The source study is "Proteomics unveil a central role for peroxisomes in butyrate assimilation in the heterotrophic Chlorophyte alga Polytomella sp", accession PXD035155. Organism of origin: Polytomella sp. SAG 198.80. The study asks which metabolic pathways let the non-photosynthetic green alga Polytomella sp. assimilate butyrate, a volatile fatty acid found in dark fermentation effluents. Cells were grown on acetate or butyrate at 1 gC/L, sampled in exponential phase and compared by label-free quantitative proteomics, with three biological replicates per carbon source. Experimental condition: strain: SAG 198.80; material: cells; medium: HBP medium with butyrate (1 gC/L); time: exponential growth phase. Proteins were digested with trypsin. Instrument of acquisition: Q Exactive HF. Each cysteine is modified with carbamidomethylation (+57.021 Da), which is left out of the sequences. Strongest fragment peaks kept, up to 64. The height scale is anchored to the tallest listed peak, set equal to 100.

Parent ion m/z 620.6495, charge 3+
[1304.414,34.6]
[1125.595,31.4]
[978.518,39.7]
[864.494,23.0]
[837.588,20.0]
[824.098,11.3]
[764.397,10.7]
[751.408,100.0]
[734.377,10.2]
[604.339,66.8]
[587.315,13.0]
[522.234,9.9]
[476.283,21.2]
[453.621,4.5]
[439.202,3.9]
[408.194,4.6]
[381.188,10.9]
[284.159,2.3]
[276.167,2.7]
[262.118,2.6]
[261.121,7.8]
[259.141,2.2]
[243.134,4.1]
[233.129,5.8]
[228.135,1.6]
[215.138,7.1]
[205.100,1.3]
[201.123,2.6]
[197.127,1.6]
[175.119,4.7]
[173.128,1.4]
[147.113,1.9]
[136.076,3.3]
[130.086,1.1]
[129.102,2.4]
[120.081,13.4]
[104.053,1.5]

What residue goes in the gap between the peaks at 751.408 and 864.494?
Observed difference: 113.086. Matching residue: leucine or isoleucine (L/I). Residue mass: 113.084.

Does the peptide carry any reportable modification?
Nope.

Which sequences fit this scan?
ELMTPYFNLFQSLTR
Estimated confidence: 0.99

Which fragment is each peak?
immonium M 104.053, immonium F 120.081, immonium Y 136.076, internal-SL-28 173.128, y1 175.119, internal-SL 201.123, a2 215.138, internal-NL 228.135, internal-PY-28 233.129, b2 243.134, y2-17 259.141, internal-PY 261.121, internal-FN 262.118, y2 276.167, internal-PYF 408.194, y4 476.283, internal-PYFN 522.234, y5-17 587.315, y5 604.339, y6-17 734.377, y6 751.408, y7 864.494, y9 1125.595